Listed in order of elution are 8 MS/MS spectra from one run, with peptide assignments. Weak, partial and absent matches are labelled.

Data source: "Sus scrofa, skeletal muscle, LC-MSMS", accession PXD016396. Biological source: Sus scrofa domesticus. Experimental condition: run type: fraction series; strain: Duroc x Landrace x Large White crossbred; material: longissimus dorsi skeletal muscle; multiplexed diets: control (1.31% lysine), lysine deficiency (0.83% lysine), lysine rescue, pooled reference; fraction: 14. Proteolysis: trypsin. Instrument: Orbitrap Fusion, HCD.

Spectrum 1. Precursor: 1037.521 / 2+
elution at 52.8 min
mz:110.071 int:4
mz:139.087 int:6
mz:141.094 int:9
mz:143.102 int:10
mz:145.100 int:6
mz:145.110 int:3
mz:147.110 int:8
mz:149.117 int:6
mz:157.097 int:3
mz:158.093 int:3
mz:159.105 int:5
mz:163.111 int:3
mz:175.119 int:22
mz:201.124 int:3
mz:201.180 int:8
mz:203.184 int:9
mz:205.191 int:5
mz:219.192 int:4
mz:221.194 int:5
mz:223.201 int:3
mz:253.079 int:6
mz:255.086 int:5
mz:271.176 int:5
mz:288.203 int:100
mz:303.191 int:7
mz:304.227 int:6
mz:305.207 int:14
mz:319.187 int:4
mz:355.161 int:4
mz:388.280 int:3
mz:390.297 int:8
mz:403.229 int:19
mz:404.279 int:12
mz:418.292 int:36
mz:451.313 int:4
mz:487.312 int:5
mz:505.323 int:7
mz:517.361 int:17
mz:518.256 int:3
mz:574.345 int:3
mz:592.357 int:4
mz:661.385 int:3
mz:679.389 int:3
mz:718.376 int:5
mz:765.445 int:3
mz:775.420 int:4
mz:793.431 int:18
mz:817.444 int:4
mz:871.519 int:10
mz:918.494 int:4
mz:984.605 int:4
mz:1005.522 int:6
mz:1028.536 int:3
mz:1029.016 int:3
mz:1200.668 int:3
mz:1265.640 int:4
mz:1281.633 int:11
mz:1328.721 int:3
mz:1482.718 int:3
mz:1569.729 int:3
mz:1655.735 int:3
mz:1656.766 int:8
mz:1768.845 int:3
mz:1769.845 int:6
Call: [iTRAQ8plex]-ISSSNP[Oxidation]YSTVTVDDIR, 0.75
Assigned peaks: 158.09 y1-NH3; 175.12 y1; 201.12 internal TV; 271.18 y2-NH3; 288.20 y2; 390.30 a1; 403.23 y3; 418.29 b1; 487.31 b2-H2O; 505.32 b2; 518.26 y4; 574.35 b3-H2O; 592.36 b3; 661.39 b4-H2O; 679.39 b4; 718.38 y6; 775.42 b5-H2O; 793.43 b5; 817.44 y7; 918.49 y8; 1005.52 y9; 1028.54 prec-H2O++; 1029.02 prec-NH3++; 1281.63 y11; 1482.72 y13; 1569.73 y14; 1656.77 y15; 1768.85 b14-H2O; 1769.85 b14-NH3

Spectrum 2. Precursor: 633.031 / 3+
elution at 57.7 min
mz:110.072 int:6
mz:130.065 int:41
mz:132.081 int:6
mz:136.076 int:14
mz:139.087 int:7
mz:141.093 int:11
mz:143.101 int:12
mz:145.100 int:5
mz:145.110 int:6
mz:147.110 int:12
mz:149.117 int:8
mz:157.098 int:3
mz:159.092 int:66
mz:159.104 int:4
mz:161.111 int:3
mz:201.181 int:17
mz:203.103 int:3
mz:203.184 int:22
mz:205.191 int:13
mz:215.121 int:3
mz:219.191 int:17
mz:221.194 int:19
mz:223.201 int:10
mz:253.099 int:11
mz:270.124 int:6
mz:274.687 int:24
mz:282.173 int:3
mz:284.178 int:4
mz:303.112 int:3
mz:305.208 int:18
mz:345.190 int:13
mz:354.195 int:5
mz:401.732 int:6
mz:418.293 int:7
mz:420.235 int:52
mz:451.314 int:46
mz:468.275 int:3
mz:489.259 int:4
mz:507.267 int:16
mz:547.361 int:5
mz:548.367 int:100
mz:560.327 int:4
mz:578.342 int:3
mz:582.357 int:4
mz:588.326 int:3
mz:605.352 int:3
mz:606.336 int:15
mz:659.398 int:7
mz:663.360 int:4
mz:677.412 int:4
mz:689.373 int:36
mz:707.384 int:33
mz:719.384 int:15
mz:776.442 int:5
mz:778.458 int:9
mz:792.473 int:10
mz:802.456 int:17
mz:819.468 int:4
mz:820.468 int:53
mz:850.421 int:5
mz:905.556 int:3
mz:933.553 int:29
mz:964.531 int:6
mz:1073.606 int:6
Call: [iTRAQ8plex]-N[Deamidated]SVTLIWTEPK[iTRAQ8plex], 0.99
Assigned peaks: 159.09 imm(W); 274.69 y2++; 305.21 intact tag; 420.24 b1; 451.31 y1; 489.26 b2-H2O; 507.27 b2; 548.37 y2; 578.34 a3; 588.33 b3-H2O; 606.34 b3; 659.40 y3-H2O; 677.41 y3; 689.37 b4-H2O; 707.38 b4; 778.46 y4; 792.47 a5; 802.46 b5-H2O; 820.47 b5; 905.56 a6; 933.55 b6; 964.53 y5

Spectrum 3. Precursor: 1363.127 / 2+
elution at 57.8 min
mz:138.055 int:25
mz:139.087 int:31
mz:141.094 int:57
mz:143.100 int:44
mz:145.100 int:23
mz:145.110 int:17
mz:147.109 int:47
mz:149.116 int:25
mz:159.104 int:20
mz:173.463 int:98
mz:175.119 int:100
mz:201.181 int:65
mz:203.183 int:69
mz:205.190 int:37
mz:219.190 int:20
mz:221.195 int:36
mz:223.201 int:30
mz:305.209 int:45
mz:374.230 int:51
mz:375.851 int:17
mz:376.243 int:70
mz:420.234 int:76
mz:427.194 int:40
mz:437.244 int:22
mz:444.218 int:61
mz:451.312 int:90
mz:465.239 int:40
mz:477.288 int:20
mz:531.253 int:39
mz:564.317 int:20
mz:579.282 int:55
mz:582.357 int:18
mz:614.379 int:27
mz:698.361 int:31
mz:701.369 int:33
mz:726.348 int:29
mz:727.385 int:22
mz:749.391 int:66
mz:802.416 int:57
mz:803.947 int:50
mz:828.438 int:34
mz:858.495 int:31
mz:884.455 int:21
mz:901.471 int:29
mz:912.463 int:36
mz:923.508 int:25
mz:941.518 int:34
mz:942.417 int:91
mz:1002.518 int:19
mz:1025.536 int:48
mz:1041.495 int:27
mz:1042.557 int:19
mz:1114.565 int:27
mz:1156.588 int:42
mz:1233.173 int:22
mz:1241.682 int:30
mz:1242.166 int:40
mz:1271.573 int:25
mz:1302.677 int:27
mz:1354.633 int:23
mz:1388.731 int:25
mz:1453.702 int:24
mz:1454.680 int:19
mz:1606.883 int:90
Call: [iTRAQ8plex]-C[Carbamidomethyl]NFTDVTEC[Carbamidomethyl]QYTVTGLSPGDR at M+1, 0.98
Assigned peaks: 175.12 y1; 305.21 intact tag; 427.19 y4-NH3; 437.24 a1; 444.22 y4; 465.24 b1; 531.25 y5; 579.28 b2; 698.36 a3; 701.37 y7; 726.35 b3; 802.42 y8; 884.46 y9-NH3; 901.47 y9; 942.42 b5; 1002.52 y10; 1041.50 b6; 1271.57 b8; 1453.70 y13

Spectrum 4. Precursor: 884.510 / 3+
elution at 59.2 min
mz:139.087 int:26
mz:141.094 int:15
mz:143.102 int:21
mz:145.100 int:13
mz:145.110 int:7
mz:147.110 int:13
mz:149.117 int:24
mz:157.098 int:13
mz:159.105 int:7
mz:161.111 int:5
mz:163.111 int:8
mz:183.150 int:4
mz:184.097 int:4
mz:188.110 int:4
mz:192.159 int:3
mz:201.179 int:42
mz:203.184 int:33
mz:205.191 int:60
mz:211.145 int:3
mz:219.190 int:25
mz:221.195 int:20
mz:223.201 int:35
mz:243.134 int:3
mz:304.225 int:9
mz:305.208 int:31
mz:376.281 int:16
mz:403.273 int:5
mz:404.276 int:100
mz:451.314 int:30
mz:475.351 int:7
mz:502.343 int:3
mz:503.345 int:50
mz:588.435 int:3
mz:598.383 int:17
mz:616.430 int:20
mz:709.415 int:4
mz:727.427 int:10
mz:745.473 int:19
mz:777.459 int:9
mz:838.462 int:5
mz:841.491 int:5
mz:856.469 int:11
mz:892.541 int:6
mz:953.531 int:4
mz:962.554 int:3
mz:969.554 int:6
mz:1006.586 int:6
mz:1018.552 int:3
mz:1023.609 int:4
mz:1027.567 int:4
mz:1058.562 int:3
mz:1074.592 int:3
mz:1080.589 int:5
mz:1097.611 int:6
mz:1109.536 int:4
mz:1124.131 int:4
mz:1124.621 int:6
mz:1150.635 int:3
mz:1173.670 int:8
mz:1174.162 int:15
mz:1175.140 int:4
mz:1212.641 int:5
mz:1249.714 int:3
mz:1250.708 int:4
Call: [iTRAQ8plex]-VVIEFNK[iTRAQ8plex]DQLEEFK[iTRAQ8plex] at M+1, 0.99
Assigned peaks: 243.13 internal IE; 376.28 a1; 404.28 b1; 451.31 y1; 475.35 a2; 503.35 b2; 588.44 a3; 598.38 y2; 616.43 b3; 709.42 y3-H2O; 727.43 y3; 745.47 b4; 777.46 b8++; 838.46 y4-H2O; 841.49 b9++; 856.47 y4; 892.54 b5; 953.53 y10++; 962.55 b11++; 969.55 y5; 1006.59 b6; 1018.55 b12-NH3++; 1074.59 y12++; 1080.59 y6-NH3; 1097.61 y6; 1124.13 y13++; 1212.64 y7

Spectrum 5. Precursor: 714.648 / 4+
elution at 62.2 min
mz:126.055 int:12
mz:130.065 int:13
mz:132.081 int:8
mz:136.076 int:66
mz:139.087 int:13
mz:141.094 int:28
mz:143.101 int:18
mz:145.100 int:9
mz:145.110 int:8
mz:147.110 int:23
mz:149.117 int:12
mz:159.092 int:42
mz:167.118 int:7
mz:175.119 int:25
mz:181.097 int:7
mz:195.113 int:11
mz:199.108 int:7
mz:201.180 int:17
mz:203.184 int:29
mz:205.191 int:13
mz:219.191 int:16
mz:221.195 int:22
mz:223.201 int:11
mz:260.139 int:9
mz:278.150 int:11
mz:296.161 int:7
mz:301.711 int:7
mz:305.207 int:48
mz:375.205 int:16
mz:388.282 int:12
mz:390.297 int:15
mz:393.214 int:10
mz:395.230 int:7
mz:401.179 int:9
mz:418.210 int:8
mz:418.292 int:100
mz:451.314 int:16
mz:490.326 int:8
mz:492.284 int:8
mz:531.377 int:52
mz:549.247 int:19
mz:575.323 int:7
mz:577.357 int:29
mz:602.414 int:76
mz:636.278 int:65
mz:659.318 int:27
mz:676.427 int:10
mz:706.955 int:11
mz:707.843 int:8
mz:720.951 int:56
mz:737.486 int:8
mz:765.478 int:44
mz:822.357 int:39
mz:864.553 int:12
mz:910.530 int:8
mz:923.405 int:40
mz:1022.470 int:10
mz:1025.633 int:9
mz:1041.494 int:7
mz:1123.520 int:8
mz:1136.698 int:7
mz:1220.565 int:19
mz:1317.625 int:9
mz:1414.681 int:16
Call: [iTRAQ8plex]-IIAYVSGK[iTRAQ8plex]PPPTVTWSMNER at M+1, 0.99
Assigned peaks: 136.08 imm(Y); 159.09 imm(W); 167.12 internal PP-CO; 175.12 y1; 181.10 internal PT-H2O; 195.11 internal PP; 199.11 internal PT; 278.15 internal PPT-H2O; 296.16 internal PPT; 390.30 a1; 393.21 internal PPPT; 395.23 internal PPTV; 401.18 y3-NH3; 418.21 y3; 418.29 b1; 490.33 internal GK[iTRAQ8plex]; 492.28 internal PPPTV; 531.38 b2; 549.25 y4; 602.41 b3; 636.28 y5; 659.32 y11++; 676.43 internal VSGK[iTRAQ8plex]; 707.84 y12++; 720.95 b8++; 737.49 a4; 765.48 b4; 822.36 y6; 864.55 b5; 923.41 y7; 1022.47 y8; 1123.52 y9; 1220.57 y10; 1317.63 y11; 1414.68 y12

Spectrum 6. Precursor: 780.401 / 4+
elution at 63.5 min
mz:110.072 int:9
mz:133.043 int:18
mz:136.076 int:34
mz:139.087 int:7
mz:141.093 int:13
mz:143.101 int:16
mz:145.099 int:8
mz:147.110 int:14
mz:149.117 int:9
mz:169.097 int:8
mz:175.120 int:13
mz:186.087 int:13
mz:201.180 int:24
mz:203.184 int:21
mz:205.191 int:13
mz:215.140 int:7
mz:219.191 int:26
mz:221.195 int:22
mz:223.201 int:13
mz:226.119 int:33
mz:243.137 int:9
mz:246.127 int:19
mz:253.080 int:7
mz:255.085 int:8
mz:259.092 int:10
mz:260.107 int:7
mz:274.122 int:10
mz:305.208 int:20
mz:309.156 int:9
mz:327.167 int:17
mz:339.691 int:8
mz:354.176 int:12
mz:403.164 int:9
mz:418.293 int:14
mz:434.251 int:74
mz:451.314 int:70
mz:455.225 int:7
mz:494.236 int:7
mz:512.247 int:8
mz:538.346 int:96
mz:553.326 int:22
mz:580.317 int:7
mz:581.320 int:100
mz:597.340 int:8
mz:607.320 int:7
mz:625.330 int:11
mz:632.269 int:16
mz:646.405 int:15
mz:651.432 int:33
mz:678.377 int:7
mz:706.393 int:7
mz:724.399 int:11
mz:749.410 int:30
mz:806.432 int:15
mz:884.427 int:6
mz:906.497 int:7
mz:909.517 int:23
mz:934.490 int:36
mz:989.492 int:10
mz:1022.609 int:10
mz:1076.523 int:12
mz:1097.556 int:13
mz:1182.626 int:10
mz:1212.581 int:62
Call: [iTRAQ8plex]-EFPAGQYDPQTGAGLVC[Carbamidomethyl]IEELSK[iTRAQ8plex] at M+1, 0.90; or [iTRAQ8plex]-EFPAGQYDPQ[Deamidated]TGAGLVC[Carbamidomethyl]IEELSK[iTRAQ8plex], 0.10
Assigned peaks for the leading candidate: 133.04 imm(C(cam)); 136.08 imm(Y); 169.10 internal PA; 186.09 internal GQ; 226.12 internal PQ; 246.13 internal C[Carbamidomethyl]I-CO; 259.09 internal EE; 260.11 internal VC[Carbamidomethyl]; 274.12 internal C[Carbamidomethyl]I; 309.16 internal PQT-H2O; 327.17 internal PQT; 354.18 internal PAGQ; 403.16 internal C[Carbamidomethyl]IE; 434.25 b1; 451.31 y1; 455.23 internal PQTGA; 512.25 internal PQTGAG; 538.35 y2; 553.33 a2; 581.32 b2; 632.27 internal PAGQYD; 651.43 y3; 678.38 b3; 749.41 b4; 806.43 b5; 906.50 a6; 909.52 y5; 934.49 b6; 1022.61 y6; 1097.56 b7; 1182.63 y7; 1212.58 b8

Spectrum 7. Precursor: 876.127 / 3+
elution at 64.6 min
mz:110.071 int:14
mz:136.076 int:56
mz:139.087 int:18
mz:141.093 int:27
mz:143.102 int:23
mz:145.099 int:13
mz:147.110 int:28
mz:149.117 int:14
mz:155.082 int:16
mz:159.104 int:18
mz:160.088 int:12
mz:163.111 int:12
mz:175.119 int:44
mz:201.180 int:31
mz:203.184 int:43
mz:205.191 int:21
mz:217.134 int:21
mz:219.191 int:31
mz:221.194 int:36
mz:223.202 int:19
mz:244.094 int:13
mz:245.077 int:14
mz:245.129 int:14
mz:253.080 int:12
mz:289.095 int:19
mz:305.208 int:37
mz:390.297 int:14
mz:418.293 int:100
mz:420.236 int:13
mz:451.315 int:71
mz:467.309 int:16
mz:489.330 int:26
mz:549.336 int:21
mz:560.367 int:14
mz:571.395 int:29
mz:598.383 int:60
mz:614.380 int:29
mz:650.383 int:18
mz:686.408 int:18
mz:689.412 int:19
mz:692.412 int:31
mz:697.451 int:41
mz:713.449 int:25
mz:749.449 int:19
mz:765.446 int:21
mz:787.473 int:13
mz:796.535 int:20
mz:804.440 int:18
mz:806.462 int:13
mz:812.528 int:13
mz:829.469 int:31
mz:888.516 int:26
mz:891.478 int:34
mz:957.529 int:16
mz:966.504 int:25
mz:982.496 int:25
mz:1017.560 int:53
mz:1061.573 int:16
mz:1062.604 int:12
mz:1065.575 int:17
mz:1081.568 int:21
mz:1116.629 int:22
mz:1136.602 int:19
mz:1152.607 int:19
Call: [iTRAQ8plex]-IAAEN[Deamidated]SIGM[Oxidation]GPFVETTDALVIR at M+1, 0.90
Assigned peaks: 175.12 y1; 390.30 a1; 418.29 b1; 489.33 b2; 560.37 b3; 571.40 y5; 686.41 y6; 689.41 b4; 787.47 y7; 804.44 b5; 888.52 y8; 891.48 b6; 1017.56 y9; 1061.57 b8; 1116.63 y10

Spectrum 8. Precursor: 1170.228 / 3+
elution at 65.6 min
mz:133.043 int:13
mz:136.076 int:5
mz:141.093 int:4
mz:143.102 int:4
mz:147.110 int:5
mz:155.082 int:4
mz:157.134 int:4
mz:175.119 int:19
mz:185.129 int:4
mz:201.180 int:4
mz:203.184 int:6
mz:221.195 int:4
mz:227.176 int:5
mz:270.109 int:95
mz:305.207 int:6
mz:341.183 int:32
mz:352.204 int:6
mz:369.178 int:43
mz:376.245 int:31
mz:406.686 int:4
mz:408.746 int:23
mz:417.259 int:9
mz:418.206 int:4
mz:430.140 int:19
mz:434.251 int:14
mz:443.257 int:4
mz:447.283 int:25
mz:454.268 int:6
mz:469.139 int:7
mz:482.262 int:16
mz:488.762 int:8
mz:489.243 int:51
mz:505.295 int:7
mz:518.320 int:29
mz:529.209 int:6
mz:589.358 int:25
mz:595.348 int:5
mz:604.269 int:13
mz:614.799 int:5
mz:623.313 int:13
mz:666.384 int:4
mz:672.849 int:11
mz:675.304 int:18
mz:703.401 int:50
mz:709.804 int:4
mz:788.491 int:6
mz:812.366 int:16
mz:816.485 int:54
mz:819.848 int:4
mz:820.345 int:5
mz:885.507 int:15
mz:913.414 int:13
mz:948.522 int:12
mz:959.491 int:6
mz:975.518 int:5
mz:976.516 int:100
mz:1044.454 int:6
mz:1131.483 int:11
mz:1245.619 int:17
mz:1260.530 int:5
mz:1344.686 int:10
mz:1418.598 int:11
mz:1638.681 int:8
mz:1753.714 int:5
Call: [iTRAQ8plex]-AAAANLC[Carbamidomethyl]PGDVILAIDGYGTESMTHADAQDR at M+1, 0.99
Assigned peaks: 133.04 imm(C(cam)); 136.08 imm(Y); 155.08 internal PG; 157.13 internal LA-CO; 175.12 y1; 185.13 internal LA; 227.18 internal IL; 270.11 internal PGD; 369.18 internal PGDV; 376.25 b1; 406.69 y7++; 418.21 y3; 430.14 internal C[Carbamidomethyl]PGD; 447.28 b2; 482.26 internal PGDVI; 489.24 y4; 518.32 b3; 589.36 b4; 595.35 internal PGDVIL; 604.27 y5; 675.30 y6; 703.40 b5; 709.80 y13++; 788.49 a6; 812.37 y7; 816.49 b6; 819.85 y15++; 820.35 y15++ M+1; 913.41 y8; 948.52 a7; 959.49 b7-NH3; 976.52 b7; 1044.45 y9; 1131.48 y10; 1245.62 b10; 1260.53 y11; 1344.69 b11; 1418.60 y13; 1638.68 y15; 1753.71 y16